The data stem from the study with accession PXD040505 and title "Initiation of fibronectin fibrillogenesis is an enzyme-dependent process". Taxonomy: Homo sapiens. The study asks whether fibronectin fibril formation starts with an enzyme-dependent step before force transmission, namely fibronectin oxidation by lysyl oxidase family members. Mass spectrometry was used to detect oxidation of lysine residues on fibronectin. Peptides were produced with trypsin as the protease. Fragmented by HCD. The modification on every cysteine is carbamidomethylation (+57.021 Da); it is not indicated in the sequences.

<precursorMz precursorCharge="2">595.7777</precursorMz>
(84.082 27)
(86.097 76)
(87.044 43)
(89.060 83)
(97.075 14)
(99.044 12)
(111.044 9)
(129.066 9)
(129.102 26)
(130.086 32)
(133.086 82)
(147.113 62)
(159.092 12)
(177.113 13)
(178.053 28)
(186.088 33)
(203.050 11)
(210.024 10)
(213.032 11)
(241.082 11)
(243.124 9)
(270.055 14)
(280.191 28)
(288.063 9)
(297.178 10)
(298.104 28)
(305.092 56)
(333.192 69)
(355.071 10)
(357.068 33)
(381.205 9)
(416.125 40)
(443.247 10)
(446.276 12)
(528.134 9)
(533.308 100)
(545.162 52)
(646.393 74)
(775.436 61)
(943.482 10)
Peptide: CSGQ(-17.03)ELSLWK (0.40); or something unlisted (0.60)
Precursor neutral mass: 1189.541 Da
Peaks accounted for:
(84.082 27) "Imm-K-NH3"
(86.097 76) "Imm-L/I"
(87.044 43) "?"
(89.060 83) "?"
(97.075 14) "?"
(99.044 12) "?"
(111.044 9) "?"
(129.066 9) "?"
(129.102 26) "y1-H2O"
(130.086 32) "y1-NH3"
(133.086 82) "?"
(147.113 62) "y1"
(159.092 12) "Imm-W"
(177.113 13) "?"
(178.053 28) "?"
(186.088 33) "?"
(203.050 11) "?"
(210.024 10) "?"
(213.032 11) "?"
(241.082 11) "int. Q(-17.03)E"
(243.124 9) "?"
(270.055 14) "?"
(280.191 28) "?"
(288.063 9) "?"
(297.178 10) "?"
(298.104 28) "int. GQ(-17.03)E"
(305.092 56) "b3"
(333.192 69) "y2"
(355.071 10) "?"
(357.068 33) "?"
(381.205 9) "?"
(416.125 40) "b4"
(443.247 10) "int. ELSL"
(446.276 12) "y3"
(528.134 9) "b5-NH3"
(533.308 100) "y4"
(545.162 52) "b5"
(646.393 74) "y5"
(775.436 61) "y6"
(943.482 10) "y8"